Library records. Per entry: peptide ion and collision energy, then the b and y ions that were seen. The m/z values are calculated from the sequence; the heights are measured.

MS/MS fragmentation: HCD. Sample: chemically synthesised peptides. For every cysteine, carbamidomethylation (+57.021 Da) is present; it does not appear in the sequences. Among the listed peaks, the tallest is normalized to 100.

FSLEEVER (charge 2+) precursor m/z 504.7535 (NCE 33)
175.12 54 y1
235.11 31 b2
304.16 10 y2
403.23 26 y3
532.27 58 y4
661.32 100 y5
774.40 98 y6
861.43 93 y7

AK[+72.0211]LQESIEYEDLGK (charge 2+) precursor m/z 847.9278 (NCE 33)
147.11 8 y1
204.13 16 y2
272.16 100 b2
317.22 15 y3
385.24 27 b3
432.25 19 y4
513.30 2 b4
561.29 12 y5
642.35 3 b5
724.35 20 y6
853.39 20 y7
966.48 10 y8
1053.51 22 y9
1182.55 23 y10
1310.61 14 y11
1423.70 22 y12

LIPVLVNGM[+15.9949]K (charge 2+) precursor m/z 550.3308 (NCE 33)
147.11 6 y1
227.18 13 b2
294.15 3 y2
324.23 1 b3
339.19 1 y6²⁺
351.17 8 y3
388.72 1 y7²⁺
423.30 1 b4
437.25 77 y8²⁺
465.21 24 y4
564.28 34 y5
677.37 100 y6
776.43 31 y7
873.49 55 y8

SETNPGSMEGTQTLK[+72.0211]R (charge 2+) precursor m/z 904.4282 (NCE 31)
175.12 42 y1
217.08 43 b2
318.13 15 b3
375.24 53 y2
432.17 17 b4
488.32 3 y3
529.23 1 b5
586.25 4 b6
589.37 9 y4
640.32 5 y11²⁺
673.28 2 b7
688.85 100 y12²⁺
717.43 13 y5
745.87 1 y13²⁺
818.47 6 y6
875.49 59 y7
1004.54 49 y8
1135.58 23 y9
1222.61 26 y10
1279.63 23 y11
1376.68 46 y12
1490.73 7 y13
1633.74 2 b15

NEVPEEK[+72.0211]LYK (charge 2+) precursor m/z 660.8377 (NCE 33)
147.11 22 y1
244.09 71 b2
310.18 3 y2
343.16 31 b3
423.26 3 y3
489.76 18 y7²⁺
623.38 6 y4
752.42 8 y5
881.46 6 y6
978.51 100 y7
1077.58 12 y8

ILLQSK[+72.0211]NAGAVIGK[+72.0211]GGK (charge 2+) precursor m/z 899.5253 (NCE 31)
147.11 11 y1
204.13 11 y2
227.18 100 b2
261.16 52 y3
340.26 14 b3
401.25 3 y8²⁺
461.27 15 y4
468.32 7 b4
499.29 4 b9²⁺
518.29 72 y5
522.30 1 y11²⁺
555.35 2 b5
584.34 1 b11²⁺
622.35 3 y12²⁺
631.38 49 y6
665.87 2 y13²⁺
669.39 2 b13²⁺
729.90 3 y14²⁺
730.45 22 y7
755.47 2 b6
786.44 5 y15²⁺
801.48 10 y8
858.50 48 y9
869.51 3 b7
929.54 26 y10
940.55 4 b8
1043.58 45 y11
1068.60 3 b10
1243.70 19 y12
1330.73 33 y13
1337.78 1 b13
1458.79 10 y14
1537.89 1 b14
1571.88 6 y15
1684.96 1 y16

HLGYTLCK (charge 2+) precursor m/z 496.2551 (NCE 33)
147.11 100 y1
251.15 35 b2
307.14 30 y2
420.23 10 y3
572.28 13 b5
685.37 8 b6
741.36 27 y6
854.44 12 y7

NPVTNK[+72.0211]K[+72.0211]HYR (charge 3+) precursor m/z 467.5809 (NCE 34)
175.12 48 y1
212.10 7 b2
238.12 11 y3²⁺
311.17 6 b3
338.18 76 y2
412.22 2 b4
438.24 55 y5²⁺
475.24 88 y3
495.26 62 y6²⁺
545.79 100 y7²⁺
595.32 30 y8²⁺
643.85 5 y9²⁺
675.36 58 y4
875.47 28 y5
989.52 27 y6
1090.56 20 y7
1189.63 3 y8

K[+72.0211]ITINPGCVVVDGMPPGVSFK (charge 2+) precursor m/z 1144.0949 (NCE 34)
147.11 7 y1
294.18 3 y2
314.21 19 b2
381.21 10 y3
415.26 26 b3
528.34 2 b4
537.30 3 y5
567.29 2 y11²⁺
634.36 14 y6
642.38 2 b5
731.41 100 y7
919.47 14 y9
1034.50 7 y10
1133.57 8 y11
1232.63 6 y12
1331.70 2 y13
1548.75 2 y15

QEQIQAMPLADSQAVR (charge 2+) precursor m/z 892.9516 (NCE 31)
175.12 11 y1
258.11 26 b2
274.19 2 y2
345.22 2 y3
386.17 32 b3
430.24 1 y8²⁺
473.28 1 y4
478.76 5 y9²⁺
499.25 8 b4
544.28 5 y10²⁺
560.32 22 y5
627.31 5 b5
675.34 6 y6
698.35 6 b6
746.38 5 y7
829.39 2 b7
859.46 4 y8
956.52 100 y9
1039.52 1 b9
1087.56 32 y10
1110.56 1 b10
1158.59 38 y11
1225.59 1 b11
1286.65 29 y12
1312.62 1 b12
1399.74 15 y13
1527.79 2 y14
1656.84 1 y15

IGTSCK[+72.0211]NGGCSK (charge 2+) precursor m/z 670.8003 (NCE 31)
147.11 49 y1
171.11 100 b2
234.14 75 y2
272.16 50 b3
359.19 13 b4
451.20 40 y4
474.22 3 b9²⁺
508.22 41 y5
614.26 1 y11²⁺
822.38 1 y7
890.40 8 b8
982.41 1 y8

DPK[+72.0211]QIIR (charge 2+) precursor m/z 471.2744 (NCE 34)
175.12 69 y1
213.09 9 b2
288.20 31 y2
365.23 4 y5²⁺
401.29 29 y3
413.20 22 b3
413.76 53 y6²⁺
529.35 100 y4
541.26 3 b4
729.46 58 y5
826.51 5 y6